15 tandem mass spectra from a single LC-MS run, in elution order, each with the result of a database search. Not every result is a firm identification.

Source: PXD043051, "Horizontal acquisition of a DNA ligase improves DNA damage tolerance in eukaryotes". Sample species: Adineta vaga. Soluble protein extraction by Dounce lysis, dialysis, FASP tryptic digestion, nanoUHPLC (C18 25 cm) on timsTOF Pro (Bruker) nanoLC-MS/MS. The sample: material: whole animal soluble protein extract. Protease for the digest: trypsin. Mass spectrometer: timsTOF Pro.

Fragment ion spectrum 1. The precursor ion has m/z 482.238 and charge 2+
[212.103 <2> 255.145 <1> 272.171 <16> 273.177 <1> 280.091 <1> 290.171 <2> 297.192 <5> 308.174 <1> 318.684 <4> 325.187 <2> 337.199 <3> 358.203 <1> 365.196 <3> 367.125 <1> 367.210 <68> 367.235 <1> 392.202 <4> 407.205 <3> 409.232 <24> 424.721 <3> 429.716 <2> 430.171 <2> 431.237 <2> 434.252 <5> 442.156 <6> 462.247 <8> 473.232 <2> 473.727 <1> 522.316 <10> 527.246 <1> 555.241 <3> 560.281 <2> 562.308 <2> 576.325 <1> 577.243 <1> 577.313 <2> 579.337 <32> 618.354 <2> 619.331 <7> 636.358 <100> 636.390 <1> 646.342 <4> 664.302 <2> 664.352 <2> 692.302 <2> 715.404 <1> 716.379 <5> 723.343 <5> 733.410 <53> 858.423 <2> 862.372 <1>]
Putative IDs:
1. DDPGGIHPR (confidence 99%)
Explained intensity: 88% | Neutral mass: 962.461 Da | Order not shown by the fragments: P8-R9
Marked peaks: {"int(PGG)": 212.103, "y2-NH3": 255.145, "y2": 272.171, "y5^2": 290.171, "int(GIH)": 308.174, "y6^2": 318.684, "int(PGGI)": 325.187, "int(GGIH)": 365.196, "b4-H2O": 367.125, "y7^2": 367.210, "y3-NH3": 392.202, "y3": 409.232, "y8^2": 424.721, "b5": 442.156, "int(PGGIH)": 462.247, "precursor-H2O^2": 473.232, "precursor-NH3^2": 473.727, "y4": 522.316, "a6": 527.246, "b6": 555.241, "y5-NH3": 562.308, "y5": 579.337, "y6-NH3": 619.331, "y6": 636.358, "a7": 664.302, "b7": 692.302, "y7-NH3": 716.379, "y7": 733.410}

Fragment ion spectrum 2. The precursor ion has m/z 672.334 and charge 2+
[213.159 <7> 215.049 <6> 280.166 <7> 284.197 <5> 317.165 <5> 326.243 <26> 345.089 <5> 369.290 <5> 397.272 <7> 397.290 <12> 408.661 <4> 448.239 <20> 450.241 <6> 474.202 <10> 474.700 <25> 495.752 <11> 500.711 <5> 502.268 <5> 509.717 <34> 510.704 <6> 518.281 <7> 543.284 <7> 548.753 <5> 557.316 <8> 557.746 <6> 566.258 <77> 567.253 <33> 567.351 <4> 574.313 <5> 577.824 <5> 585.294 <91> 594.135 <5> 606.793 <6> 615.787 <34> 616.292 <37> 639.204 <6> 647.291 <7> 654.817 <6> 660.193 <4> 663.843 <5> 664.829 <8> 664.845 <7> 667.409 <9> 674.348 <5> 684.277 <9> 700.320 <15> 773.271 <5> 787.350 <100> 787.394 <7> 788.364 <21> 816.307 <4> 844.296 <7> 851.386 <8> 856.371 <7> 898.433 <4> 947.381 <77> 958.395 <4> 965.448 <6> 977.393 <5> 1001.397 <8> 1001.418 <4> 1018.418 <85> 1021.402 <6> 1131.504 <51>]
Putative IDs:
1. IVLAC[Carbamidomethyl]SDHC[Carbamidomethyl]IR (confidence 99%)
Explained intensity: 68% | Neutral mass: 1342.653 Da | Order not shown by the fragments: C9-R11
Marked peaks: {"b2": 213.159, "int(VLA)": 284.197, "b3": 326.243, "y3": 448.239, "y7^2": 474.202, "y8-H2O^2": 500.711, "y8^2": 509.717, "b5": 557.316, "y9-NH3^2": 557.746, "y9^2": 566.258, "y4": 585.294, "y10-H2O^2": 606.793, "y10^2": 615.787, "y10^2 isotope": 616.292, "y5": 700.320, "y6": 787.350, "y7": 947.381, "y8-NH3": 1001.397, "y8": 1018.418, "y9": 1131.504}

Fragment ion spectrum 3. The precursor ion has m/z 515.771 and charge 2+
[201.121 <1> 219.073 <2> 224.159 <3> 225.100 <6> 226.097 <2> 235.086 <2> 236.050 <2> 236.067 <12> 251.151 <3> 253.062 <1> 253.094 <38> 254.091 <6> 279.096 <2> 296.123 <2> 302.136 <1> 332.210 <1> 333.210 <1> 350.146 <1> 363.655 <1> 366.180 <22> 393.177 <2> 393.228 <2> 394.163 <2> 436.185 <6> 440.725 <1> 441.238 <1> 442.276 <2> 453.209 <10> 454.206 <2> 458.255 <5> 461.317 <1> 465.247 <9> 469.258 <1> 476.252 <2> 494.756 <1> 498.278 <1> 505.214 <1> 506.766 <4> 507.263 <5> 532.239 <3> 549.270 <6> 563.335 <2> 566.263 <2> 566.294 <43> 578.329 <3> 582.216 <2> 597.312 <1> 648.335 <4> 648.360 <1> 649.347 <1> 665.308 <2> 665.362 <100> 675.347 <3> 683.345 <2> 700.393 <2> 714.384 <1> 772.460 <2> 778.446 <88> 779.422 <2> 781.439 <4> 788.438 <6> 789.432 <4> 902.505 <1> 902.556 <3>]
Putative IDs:
1. DHIVLYDR (confidence 99%)
Explained intensity: 77% | Neutral mass: 1029.527 Da | Order not shown by the fragments: Y6-R8
Marked peaks: {"a2": 225.100, "b2-H2O": 235.086, "int(HI)": 251.151, "b2": 253.094, "int(YD)": 279.096, "b3": 366.180, "y3-NH3": 436.185, "y3": 453.209, "y7^2": 458.255, "b4": 465.247, "precursor-H2O^2": 506.766, "precursor-H2O^2 isotope": 507.263, "y4-NH3": 549.270, "y4": 566.294, "b5": 578.329, "y5-NH3": 648.335, "y5": 665.362, "y6": 778.446}

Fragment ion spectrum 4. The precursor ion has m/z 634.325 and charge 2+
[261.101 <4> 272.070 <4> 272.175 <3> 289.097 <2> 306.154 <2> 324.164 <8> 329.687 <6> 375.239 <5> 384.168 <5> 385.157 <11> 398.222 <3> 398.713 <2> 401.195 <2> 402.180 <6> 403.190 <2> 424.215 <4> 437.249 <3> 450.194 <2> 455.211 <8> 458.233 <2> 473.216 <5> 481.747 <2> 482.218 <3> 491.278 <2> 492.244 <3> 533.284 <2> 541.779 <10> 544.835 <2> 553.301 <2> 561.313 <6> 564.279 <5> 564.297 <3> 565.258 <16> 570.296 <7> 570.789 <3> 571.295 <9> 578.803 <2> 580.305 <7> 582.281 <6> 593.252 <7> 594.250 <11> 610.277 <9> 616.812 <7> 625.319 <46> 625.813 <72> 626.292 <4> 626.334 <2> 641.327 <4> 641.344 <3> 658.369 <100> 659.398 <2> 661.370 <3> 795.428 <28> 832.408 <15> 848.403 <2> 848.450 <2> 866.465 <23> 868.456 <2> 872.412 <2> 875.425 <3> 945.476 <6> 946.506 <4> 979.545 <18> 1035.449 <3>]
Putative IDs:
1. QC[Carbamidomethyl]LAHPWLSR (confidence 99%)
Explained intensity: 69% | Protein: Protein kinase domain-containing protein (XAT740_LOCUS4582, A0A813UYG9) | Location: 649-658 | Neutral mass: 1266.635 Da | Order not shown by the fragments: L8-R10
Marked peaks: {"a2": 261.101, "b2-NH3": 272.070, "b2": 289.097, "y5^2": 329.687, "y3": 375.239, "b3-H2O": 384.168, "b3-NH3": 385.157, "y6^2": 398.222, "b3": 402.180, "b4-H2O": 455.211, "b4": 473.216, "int(C[Carbamidomethyl]LAH)": 482.218, "y4": 561.313, "y9^2": 570.296, "a5": 582.281, "b5-NH3": 593.252, "b5": 610.277, "precursor-H2O^2": 625.319, "precursor-NH3^2": 625.813, "y5-NH3": 641.344, "y5": 658.369, "y6": 795.428, "y7-H2O": 848.450, "y7": 866.465, "y8": 979.545}

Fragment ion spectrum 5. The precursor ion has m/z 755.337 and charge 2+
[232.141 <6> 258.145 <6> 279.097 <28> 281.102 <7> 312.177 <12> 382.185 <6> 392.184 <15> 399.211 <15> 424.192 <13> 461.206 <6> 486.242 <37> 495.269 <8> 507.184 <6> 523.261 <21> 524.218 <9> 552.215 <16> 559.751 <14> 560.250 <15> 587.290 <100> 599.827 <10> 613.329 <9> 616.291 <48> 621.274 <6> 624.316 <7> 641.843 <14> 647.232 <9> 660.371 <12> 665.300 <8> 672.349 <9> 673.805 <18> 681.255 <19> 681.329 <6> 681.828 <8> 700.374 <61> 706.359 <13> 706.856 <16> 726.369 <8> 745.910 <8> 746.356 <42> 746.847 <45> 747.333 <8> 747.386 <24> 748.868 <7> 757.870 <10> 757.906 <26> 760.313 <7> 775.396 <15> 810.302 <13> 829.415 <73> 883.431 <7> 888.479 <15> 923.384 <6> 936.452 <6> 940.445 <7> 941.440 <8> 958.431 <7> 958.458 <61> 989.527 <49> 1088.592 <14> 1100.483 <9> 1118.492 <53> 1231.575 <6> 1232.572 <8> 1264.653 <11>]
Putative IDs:
1. YDLC[Carbamidomethyl]EELTSSHR (confidence 99%)
Explained intensity: 57% | Neutral mass: 1508.659 Da | Order not shown by the fragments: H11-R12
Marked peaks: {"b2": 279.097, "y2": 312.177, "y3-NH3": 382.185, "b3": 392.184, "y3": 399.211, "y4": 486.242, "a4": 524.218, "b4": 552.215, "y9^2": 559.751, "y9^2 isotope": 560.250, "y5": 587.290, "y10^2": 616.291, "y11^2": 673.805, "b5": 681.255, "y6": 700.374, "b6": 810.302, "y7": 829.415, "b7": 923.384, "y8-H2O": 940.445, "y8-NH3": 941.440, "y8": 958.458, "y9-H2O": 1100.483, "y9": 1118.492, "y10": 1231.575, "y10 isotope": 1232.572}

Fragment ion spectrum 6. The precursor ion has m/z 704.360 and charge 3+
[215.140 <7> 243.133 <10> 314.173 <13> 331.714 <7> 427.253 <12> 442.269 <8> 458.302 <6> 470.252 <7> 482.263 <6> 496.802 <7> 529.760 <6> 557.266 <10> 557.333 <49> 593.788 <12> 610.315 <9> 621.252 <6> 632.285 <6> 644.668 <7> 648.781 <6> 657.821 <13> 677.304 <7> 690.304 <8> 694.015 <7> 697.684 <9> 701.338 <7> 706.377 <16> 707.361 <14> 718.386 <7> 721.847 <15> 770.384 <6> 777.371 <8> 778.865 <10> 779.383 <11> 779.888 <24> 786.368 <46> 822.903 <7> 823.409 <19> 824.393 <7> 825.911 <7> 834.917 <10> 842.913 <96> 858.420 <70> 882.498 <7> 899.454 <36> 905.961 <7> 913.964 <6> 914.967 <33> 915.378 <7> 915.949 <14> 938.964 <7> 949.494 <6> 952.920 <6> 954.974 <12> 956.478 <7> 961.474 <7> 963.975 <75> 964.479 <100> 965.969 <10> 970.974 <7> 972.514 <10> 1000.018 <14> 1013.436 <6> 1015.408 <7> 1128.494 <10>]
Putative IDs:
1. ALEILEQQRDENDPEIAK (confidence 90%)
Explained intensity: 52% | Neutral mass: 2110.058 Da | Order not shown by the fragments: A1-L2, R9-D13, P14-K18
Marked peaks: {"int(LE-CO)": 215.140, "int(LE)": 243.133, "b3": 314.173, "b4": 427.253, "y4-H2O": 442.269, "y5": 557.333, "y10^2": 593.788, "y11^2": 657.821, "y12^2": 721.847, "y13-H2O^2": 777.371, "y13^2": 786.368, "y14^2": 842.913, "y15^2": 899.454, "b16-NH3^2": 938.964, "y16-H2O^2": 954.974, "y16^2": 963.975, "y16^2 isotope": 964.479, "y9-NH3": 1013.436}

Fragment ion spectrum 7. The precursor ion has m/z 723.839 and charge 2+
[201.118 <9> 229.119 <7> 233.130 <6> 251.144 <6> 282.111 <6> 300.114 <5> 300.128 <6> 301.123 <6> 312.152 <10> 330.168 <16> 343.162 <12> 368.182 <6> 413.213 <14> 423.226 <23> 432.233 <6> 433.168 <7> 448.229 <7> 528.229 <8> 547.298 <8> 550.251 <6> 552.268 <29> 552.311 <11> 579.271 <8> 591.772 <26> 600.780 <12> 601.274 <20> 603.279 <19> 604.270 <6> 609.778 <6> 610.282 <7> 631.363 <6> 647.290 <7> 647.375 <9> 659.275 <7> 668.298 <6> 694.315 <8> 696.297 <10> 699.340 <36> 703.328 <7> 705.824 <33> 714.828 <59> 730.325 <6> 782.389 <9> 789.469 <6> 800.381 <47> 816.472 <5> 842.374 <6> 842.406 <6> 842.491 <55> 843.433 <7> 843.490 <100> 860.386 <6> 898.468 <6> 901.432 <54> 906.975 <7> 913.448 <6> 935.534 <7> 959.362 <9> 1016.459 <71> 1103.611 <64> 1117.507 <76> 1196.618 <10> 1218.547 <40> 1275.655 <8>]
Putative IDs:
1. DLTTDTTFEFEK (confidence 99%)
Explained intensity: 48% | Neutral mass: 1445.663 Da | Order not shown by the fragments: D1-L2, F10-K12
Marked peaks: {"b2": 229.119, "b3-H2O": 312.152, "b3": 330.168, "y3": 423.226, "b5-H2O": 528.229, "y9-H2O^2": 550.251, "y4": 552.268, "y10-H2O^2": 600.780, "y10-NH3^2": 601.274, "y10^2": 609.778, "y10^2 isotope": 610.282, "b6": 647.290, "y5": 699.340, "precursor-H2O^2": 714.828, "b7-H2O": 730.325, "y6": 800.381, "y7": 901.432, "y8": 1016.459, "y9": 1117.507, "y10": 1218.547}

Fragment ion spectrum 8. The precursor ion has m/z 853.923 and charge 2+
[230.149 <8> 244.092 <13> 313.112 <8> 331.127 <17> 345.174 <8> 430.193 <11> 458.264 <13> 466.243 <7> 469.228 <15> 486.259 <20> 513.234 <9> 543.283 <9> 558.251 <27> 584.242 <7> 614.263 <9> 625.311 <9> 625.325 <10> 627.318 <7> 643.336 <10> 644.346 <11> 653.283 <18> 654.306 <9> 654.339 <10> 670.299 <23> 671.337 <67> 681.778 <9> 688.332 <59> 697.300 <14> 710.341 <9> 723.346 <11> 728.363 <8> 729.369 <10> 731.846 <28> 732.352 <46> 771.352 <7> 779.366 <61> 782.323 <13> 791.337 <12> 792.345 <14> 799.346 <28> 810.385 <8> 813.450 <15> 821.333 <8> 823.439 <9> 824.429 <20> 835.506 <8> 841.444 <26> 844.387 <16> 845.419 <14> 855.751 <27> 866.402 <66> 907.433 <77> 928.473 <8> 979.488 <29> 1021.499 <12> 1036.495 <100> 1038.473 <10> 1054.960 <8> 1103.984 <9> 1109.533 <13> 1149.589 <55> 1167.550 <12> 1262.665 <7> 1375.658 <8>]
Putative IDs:
1. GQSGDLLGLSPTDYAGR (confidence 90%)
Explained intensity: 45% | Neutral mass: 1705.831 Da | Order not shown by the fragments: G1-D5, P11-D13, Y14-R17
Marked peaks: {"b4-NH3": 313.112, "y4": 466.243, "b6": 558.251, "b7-NH3": 654.306, "b7": 671.337, "b8-H2O": 710.341, "b8": 728.363, "y7": 779.366, "a9": 813.450, "b9-H2O": 823.439, "b9-NH3": 824.429, "b9": 841.444, "precursor-NH3^2": 845.419, "y8": 866.402, "b10": 928.473, "y9": 979.488, "y10": 1036.495, "b12-NH3": 1109.533, "y11": 1149.589, "y12": 1262.665}
Probably co-isolated: DQSPELEPLC[Carbamidomethyl]NEFK (2+), giving b2 244.092, b3 331.127, y5 697.300, b7 799.346, y6 810.385, y7 907.433, y11 1375.658

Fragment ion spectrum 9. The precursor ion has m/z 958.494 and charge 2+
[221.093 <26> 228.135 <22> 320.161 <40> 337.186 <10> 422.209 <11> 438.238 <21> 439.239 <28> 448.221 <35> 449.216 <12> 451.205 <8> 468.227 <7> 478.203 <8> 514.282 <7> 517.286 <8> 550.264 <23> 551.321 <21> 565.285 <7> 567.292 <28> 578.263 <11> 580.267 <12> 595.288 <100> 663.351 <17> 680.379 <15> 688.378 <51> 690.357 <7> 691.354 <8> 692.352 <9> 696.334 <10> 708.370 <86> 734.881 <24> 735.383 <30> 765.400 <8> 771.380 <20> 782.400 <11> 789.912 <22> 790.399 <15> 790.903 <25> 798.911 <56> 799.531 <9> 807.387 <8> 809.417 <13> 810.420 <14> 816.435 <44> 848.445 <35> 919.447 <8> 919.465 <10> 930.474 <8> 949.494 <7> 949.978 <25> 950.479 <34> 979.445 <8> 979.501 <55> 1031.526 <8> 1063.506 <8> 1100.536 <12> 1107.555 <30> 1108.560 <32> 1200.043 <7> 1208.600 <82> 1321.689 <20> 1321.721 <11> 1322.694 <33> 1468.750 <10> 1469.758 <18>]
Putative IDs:
1. GYVQFITQYQHLSGFK (confidence 99%)
Explained intensity: 75% | Neutral mass: 1914.973 Da | Order not shown by the fragments: G1-Y2, S13-K16
Marked peaks: {"b2": 221.093, "int(VQ)": 228.135, "b3": 320.161, "y4": 438.238, "b4": 448.221, "y5": 551.321, "a5": 567.292, "b5-NH3": 578.263, "b5": 595.288, "a6": 680.379, "y6": 688.378, "b6-H2O": 690.357, "b6": 708.370, "y12^2": 734.881, "y12^2 isotope": 735.383, "y13-H2O^2": 789.912, "y13-NH3^2": 790.399, "y13-NH3^2 isotope": 790.903, "y13^2": 798.911, "b7": 809.417, "b7 isotope": 810.420, "y7": 816.435, "y14^2": 848.445, "b8-H2O": 919.465, "precursor-H2O^2": 949.494, "precursor-NH3^2": 949.978, "precursor-NH3^2 isotope": 950.479, "y8": 979.501, "b9": 1100.536, "y9": 1107.555, "y9 isotope": 1108.560, "y10": 1208.600, "y11": 1321.689, "y12": 1468.750}

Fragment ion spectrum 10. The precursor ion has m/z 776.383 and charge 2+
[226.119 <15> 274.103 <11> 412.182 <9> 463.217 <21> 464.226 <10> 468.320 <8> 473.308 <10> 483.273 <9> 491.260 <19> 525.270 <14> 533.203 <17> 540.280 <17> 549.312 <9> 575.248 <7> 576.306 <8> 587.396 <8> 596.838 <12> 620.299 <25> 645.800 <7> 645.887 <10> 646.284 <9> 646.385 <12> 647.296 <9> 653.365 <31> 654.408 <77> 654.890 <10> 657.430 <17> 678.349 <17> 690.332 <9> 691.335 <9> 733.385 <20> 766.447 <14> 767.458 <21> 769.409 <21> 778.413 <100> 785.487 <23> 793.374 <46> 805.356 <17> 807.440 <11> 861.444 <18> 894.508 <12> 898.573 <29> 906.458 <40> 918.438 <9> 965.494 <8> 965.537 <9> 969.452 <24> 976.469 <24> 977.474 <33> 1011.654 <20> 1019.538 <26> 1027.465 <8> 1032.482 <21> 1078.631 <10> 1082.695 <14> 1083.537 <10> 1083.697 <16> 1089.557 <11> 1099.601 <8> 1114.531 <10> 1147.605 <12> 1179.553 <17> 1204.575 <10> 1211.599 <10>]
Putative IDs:
1. ASDMQLLDLETMGK (confidence 90%)
Explained intensity: 16% | Neutral mass: 1550.751 Da | Order not shown by the fragments: A1-D3, L9-K14
Marked peaks: {"b3": 274.103, "b5": 533.203, "b6": 646.284, "y6": 678.349, "y7": 793.374, "y8": 906.458, "y9": 1019.538, "y10": 1147.605}
Probably co-isolated: KDPQAILQALNIVK (2+), giving y4 473.308, b5 540.280, b6 653.365, y6 657.430, b7 766.447, y7 785.487, b8 894.508, y8 898.573, b9 965.537, y9 1011.654, y10 1082.695

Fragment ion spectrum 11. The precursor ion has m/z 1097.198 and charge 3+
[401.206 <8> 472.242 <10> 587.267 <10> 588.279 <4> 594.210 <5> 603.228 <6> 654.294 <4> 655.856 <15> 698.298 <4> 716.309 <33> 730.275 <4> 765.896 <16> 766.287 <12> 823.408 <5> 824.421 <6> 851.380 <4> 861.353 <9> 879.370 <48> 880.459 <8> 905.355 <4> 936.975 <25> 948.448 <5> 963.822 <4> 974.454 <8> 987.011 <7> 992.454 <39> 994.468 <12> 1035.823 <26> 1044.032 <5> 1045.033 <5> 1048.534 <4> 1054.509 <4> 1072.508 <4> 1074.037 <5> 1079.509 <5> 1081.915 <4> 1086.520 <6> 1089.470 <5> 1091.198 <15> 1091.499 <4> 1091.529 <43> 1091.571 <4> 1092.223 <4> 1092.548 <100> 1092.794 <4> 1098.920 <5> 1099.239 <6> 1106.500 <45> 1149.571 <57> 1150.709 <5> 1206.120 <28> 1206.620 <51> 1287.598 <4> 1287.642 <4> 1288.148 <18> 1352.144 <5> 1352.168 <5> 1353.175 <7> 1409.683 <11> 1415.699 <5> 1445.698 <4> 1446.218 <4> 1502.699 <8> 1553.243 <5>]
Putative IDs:
1. AITDADEYLNPDVNIDGYRPATPEEIEIR (confidence 98%)
Explained intensity: 76% | Neutral mass: 3288.572 Da | Order not shown by the fragments: A1-I2, D12-V13, N14-I15, G17-Y18, R19-R29
Marked peaks: {"b4": 401.206, "b5": 472.242, "b6": 587.267, "y11^2": 655.856, "b7-H2O": 698.298, "b7": 716.309, "y13^2": 765.896, "y14^2": 823.408, "a8": 851.380, "b8-H2O": 861.353, "b8": 879.370, "y16^2": 936.975, "b9-H2O": 974.454, "b9": 992.454, "y27^3": 1035.823, "y18^2": 1044.032, "b10-NH3": 1089.470, "precursor-H2O^3": 1091.198, "precursor-NH3^3": 1091.529, "y19^2": 1092.548, "b10": 1106.500, "y20^2": 1149.571, "y21^2": 1206.120, "y21^2 isotope": 1206.620, "y22^2": 1287.642, "y23^2": 1352.168, "y24^2": 1409.683, "y26^2": 1502.699, "y27^2": 1553.243}

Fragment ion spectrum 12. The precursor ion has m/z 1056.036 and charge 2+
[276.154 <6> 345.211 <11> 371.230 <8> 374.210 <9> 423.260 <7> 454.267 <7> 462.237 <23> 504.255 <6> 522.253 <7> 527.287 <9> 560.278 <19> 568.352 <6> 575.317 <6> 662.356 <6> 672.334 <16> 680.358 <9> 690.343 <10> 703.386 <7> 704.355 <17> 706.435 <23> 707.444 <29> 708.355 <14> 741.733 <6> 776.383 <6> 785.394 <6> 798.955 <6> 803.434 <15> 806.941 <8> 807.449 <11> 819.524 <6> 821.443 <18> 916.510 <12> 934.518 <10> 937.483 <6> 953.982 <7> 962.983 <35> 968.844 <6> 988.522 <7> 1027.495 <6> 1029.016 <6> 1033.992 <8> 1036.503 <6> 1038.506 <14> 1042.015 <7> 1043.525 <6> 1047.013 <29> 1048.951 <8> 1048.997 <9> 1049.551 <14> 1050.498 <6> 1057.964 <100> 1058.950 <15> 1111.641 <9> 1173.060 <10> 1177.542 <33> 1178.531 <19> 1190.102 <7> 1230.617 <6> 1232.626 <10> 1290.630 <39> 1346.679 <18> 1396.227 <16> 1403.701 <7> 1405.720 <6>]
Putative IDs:
1. SVIGSTYLLTENEELWEK (confidence 90%)
Explained intensity: 36% | Neutral mass: 2110.057 Da | Order not shown by the fragments: S1-V2, I3-Y7, T10-E13, E17-K18
Marked peaks: {"y2": 276.154, "y3": 462.237, "b6-H2O": 527.287, "y4": 575.317, "a7": 680.358, "b7-H2O": 690.343, "y5": 704.355, "b7": 708.355, "b8-H2O": 803.434, "b8": 821.443, "b9-H2O": 916.510, "b9": 934.518, "y16-H2O^2": 953.982, "y16^2": 962.983, "precursor-H2O^2": 1047.013, "y9": 1177.542, "y10": 1290.630, "y11": 1403.701}

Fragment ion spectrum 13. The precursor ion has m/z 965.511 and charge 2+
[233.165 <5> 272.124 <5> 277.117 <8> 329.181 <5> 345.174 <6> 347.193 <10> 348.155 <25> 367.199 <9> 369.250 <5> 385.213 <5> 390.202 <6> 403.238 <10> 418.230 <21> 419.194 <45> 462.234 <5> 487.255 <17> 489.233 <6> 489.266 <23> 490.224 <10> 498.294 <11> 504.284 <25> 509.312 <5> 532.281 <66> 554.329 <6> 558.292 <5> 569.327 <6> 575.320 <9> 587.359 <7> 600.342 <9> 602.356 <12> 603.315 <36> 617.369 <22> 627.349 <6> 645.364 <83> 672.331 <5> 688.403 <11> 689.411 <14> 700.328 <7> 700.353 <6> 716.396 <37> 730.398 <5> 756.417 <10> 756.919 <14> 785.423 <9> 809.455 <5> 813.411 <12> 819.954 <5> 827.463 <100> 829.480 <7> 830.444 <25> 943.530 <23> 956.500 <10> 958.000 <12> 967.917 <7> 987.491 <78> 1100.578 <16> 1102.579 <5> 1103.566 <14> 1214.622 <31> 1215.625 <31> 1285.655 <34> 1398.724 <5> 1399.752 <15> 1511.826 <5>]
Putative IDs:
1. FEAALLANLC[Carbamidomethyl]PQLAAEAK (confidence 99%)
Explained intensity: 76% | Neutral mass: 1929.007 Da | Order not shown by the fragments: F1-E2, E16-K18
Marked peaks: {"int(EAA)": 272.124, "b2": 277.117, "y3-H2O": 329.181, "y3": 347.193, "b3": 348.155, "int(AALL)": 369.250, "y4": 418.230, "b4": 419.194, "y5": 489.266, "a5": 504.284, "b5": 532.281, "y6": 602.356, "a6": 617.369, "b6-H2O": 627.349, "b6": 645.364, "a7": 688.403, "b7": 716.396, "y7": 730.398, "y14^2": 756.417, "y14^2 isotope": 756.919, "y8-H2O": 809.455, "b8-NH3": 813.411, "y8": 827.463, "b8": 830.444, "b9": 943.530, "precursor-H2O^2": 956.500, "y9": 987.491, "y10": 1100.578, "b10": 1103.566, "y11": 1214.622, "y11 isotope": 1215.625, "y12": 1285.655, "y13": 1398.724, "y14": 1511.826}

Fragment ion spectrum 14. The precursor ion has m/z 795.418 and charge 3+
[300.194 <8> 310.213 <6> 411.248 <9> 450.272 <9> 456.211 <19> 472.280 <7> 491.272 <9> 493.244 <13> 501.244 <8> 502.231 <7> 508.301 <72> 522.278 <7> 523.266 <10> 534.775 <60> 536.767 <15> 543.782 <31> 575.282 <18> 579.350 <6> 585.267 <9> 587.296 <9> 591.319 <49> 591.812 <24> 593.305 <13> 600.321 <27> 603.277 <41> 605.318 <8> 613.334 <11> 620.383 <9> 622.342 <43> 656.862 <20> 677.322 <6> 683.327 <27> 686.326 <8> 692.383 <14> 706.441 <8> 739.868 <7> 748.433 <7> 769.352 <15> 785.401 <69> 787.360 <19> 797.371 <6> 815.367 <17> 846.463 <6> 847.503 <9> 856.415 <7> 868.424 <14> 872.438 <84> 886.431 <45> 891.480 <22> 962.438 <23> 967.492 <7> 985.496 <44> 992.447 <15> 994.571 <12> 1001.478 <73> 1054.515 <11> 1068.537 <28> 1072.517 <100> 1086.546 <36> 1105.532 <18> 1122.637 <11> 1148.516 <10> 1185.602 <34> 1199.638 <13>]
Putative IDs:
1. PTEQFPSVVTLLAESYNPHVR (confidence 50%)
2. TPEQFPSVVTLLAESYNPHVR (confidence 20%)
The peaks leave doubt about the order of one residue pair.
Neutral mass: 2383.232 Da
Marked peaks (first sequence): {"int(VVT)": 300.194, "y3": 411.248, "b4": 456.211, "y4-NH3": 491.272, "y8^2": 501.244, "int(EQFP)": 502.231, "y4": 508.301, "y9^2": 536.767, "a5": 575.282, "b5-H2O": 585.267, "y10^2": 593.305, "b5": 603.277, "y5-NH3": 605.318, "y5": 622.342, "b7-H2O": 769.352, "y6": 785.401, "b7": 787.360, "b8-H2O": 868.424, "y7": 872.438, "b8": 886.431, "y16^2": 891.480, "b9-H2O": 967.492, "b9": 985.496, "y8": 1001.478, "y9-H2O": 1054.515, "b10-H2O": 1068.537, "y9": 1072.517, "b10": 1086.546, "y10": 1185.602, "b11": 1199.638}

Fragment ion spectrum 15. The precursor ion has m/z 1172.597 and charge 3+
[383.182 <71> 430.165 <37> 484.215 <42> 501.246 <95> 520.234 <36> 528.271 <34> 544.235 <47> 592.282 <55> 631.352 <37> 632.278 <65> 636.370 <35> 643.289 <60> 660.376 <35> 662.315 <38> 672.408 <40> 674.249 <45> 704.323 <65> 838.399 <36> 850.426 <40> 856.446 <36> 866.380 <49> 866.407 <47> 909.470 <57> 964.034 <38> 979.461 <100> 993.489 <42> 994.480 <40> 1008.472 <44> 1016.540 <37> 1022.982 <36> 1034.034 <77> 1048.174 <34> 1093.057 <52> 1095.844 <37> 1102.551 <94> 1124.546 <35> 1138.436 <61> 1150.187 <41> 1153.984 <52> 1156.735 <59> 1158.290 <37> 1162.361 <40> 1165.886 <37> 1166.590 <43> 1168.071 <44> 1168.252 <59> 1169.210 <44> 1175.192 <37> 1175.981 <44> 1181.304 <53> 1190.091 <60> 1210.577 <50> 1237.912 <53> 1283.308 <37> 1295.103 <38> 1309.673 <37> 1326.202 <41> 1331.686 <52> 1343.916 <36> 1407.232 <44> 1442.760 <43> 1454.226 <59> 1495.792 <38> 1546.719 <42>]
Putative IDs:
1. VIVLDEADKLLSQDYNHLLDELLYAMPNDR (confidence 90%)
Explained intensity: 21% | Neutral mass: 3514.769 Da | Order not shown by the fragments: V1-L10, L11-N16, H17-L18, L19-L22, P27-R30
Marked peaks: {"y4-NH3": 484.215, "y4": 501.246, "y5": 632.278, "y14^2": 850.426, "y7": 866.380, "y8": 979.461, "b18^2": 1034.034, "precursor-H2O^3": 1166.590, "y20^2": 1210.577, "b24^2": 1407.232, "b25^2": 1442.760}